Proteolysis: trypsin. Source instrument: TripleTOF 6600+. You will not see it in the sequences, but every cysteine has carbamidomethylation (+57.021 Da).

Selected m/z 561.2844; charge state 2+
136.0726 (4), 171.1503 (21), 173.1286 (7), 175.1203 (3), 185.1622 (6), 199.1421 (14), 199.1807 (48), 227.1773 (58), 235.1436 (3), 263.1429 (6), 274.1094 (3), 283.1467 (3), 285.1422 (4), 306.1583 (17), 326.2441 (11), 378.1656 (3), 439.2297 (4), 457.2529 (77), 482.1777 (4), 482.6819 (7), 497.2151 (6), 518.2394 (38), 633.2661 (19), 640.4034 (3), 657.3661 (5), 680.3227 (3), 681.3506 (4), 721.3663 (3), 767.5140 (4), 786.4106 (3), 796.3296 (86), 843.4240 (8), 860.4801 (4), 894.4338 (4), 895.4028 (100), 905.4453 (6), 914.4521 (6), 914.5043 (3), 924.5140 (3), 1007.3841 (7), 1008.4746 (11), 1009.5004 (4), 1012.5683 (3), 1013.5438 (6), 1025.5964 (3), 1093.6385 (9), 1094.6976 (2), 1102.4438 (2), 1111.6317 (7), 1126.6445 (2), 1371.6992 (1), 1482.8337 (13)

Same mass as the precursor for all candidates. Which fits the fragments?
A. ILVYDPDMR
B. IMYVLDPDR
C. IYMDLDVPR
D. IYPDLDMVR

A = ILVYDPDMR.

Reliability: confident
Assigned peaks: 175.1203 -> y(1), 199.1807 -> a(2), 227.1773 -> b(2), 306.1583 -> y(2), 326.2441 -> b(3), 378.1656 -> internal VYD, 518.2394 -> y(4), 633.2661 -> y(5), 796.3296 -> y(6), 895.4028 -> y(7), 1008.4746 -> y(8)
Probable second peptide in the scan: VVLDKLVAGESIPQGR/3 at m/z 560.99, with 199.1421 -> b(2), 457.2529 -> y(4), 657.3661 -> y(6), 786.4106 -> y(7), 1013.5438 -> y(10), 1111.6317 -> b(11), 1482.8337 -> y(14)